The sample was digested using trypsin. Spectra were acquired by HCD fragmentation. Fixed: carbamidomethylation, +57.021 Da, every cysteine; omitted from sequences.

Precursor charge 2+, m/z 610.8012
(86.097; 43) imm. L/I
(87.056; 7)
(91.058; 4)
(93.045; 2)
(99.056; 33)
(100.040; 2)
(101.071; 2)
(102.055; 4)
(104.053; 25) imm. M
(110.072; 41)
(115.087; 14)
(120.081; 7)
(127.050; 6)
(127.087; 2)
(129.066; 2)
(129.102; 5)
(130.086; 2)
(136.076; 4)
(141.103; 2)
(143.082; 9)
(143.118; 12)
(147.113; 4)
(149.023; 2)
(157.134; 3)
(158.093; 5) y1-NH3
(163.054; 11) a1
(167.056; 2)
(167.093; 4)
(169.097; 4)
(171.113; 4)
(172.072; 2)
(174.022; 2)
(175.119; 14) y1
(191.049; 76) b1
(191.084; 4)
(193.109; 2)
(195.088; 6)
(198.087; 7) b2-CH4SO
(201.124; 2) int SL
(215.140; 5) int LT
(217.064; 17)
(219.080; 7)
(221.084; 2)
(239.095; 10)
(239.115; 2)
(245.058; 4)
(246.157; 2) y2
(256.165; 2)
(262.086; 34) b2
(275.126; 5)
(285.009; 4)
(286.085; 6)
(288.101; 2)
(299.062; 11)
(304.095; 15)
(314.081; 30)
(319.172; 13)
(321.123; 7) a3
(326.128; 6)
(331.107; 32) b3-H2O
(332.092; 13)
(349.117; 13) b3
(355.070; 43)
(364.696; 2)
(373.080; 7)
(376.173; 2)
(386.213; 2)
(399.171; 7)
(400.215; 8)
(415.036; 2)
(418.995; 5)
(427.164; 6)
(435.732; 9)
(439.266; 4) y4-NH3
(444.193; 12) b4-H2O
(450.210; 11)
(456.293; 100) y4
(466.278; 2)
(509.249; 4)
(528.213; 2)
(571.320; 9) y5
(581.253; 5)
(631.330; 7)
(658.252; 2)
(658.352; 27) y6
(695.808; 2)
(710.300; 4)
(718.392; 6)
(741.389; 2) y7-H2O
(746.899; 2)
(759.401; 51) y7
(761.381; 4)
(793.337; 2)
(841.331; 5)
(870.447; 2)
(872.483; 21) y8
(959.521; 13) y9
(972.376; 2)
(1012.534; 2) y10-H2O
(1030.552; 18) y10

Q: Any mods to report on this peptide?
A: Yes. Mods: carbamylation on the N-terminus and oxidation on M1.

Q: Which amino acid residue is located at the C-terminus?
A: R, arginine.

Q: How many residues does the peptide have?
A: It contains 11 residues.

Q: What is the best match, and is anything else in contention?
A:
  [Carbamyl]-M[Oxidation]ASLTSDPLAR, almost certain, 99%